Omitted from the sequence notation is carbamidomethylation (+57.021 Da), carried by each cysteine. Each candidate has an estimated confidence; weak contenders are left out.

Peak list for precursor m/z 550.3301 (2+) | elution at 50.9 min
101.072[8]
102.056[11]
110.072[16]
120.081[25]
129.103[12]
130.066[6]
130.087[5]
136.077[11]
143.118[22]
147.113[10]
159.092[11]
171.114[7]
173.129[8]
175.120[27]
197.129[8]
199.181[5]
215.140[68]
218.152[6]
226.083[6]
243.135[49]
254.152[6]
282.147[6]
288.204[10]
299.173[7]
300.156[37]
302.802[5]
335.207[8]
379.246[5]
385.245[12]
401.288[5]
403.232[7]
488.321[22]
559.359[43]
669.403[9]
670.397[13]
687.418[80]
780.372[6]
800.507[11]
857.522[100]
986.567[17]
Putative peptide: LEGIQASILR (0.99)
Mods: none
Monoisotopic mass: 1098.6397 Da
Precursor mass error: +5.4 ppm
Intensity explained: 78%
Bond coverage: 9 of 9
Peaks accounted for: y8 = 857.522; y6 = 687.418; a2 = 215.140; b2 = 243.135; y5 = 559.359; b3 = 300.156; y1 = 175.120; internal GI-CO = 143.118; y4 = 488.321; y9 = 986.567; y6-NH3 = 670.397; internal ASIL = 385.245; Imm-E = 102.056; y7 = 800.507; y2 = 288.204; y6-H2O = 669.403; y6-H2O++ = 335.207; Imm-Q = 101.072; internal GI = 171.114; internal GIQ = 299.173; b3-H2O = 282.147; y3 = 401.288

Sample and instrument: Organisms in this study: Mus musculus and Rattus norvegicus. Protease for the digest: trypsin. Spectra were acquired by HCD fragmentation.